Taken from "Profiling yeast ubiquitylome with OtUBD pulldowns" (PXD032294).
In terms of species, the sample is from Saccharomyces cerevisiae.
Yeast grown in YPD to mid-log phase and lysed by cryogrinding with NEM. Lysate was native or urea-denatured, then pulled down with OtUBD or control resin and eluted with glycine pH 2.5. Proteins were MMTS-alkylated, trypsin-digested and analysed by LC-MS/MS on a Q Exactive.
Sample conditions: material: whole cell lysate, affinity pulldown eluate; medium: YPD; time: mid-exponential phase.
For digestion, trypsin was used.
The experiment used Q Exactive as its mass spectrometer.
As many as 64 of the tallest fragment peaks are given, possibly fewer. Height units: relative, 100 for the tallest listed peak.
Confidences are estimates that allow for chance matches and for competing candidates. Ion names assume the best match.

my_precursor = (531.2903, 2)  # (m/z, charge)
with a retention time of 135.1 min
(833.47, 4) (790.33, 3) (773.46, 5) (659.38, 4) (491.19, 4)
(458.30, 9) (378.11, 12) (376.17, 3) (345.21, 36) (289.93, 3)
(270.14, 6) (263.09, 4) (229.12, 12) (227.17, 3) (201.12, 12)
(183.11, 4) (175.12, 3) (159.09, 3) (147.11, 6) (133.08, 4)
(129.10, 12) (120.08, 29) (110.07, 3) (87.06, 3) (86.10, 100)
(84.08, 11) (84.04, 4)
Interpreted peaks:
147.11,y1
345.21,y3
458.30,y4
833.47,y7
229.12,b2
378.11,b3
491.19,b4
129.10,y1-H2O
201.12,a2
227.17,int(LI)
263.09,int(C(mmts)L)
376.17,int(C(mmts)LI)
84.08,imm(K-NH3)
86.10,imm(L/I)
Candidates:
#1 IDC(mmts)LIIPTK [99%]
Chemical formula: C47H84N10O13S2
Explained intensity: 76%
Protein: Nuclear migration protein NUM1 (NUM1, Q00402)
Organism: Saccharomyces cerevisiae
Precursor neutral mass: 1060.566 Da
Order taken from the database: I1-D2, P7-T8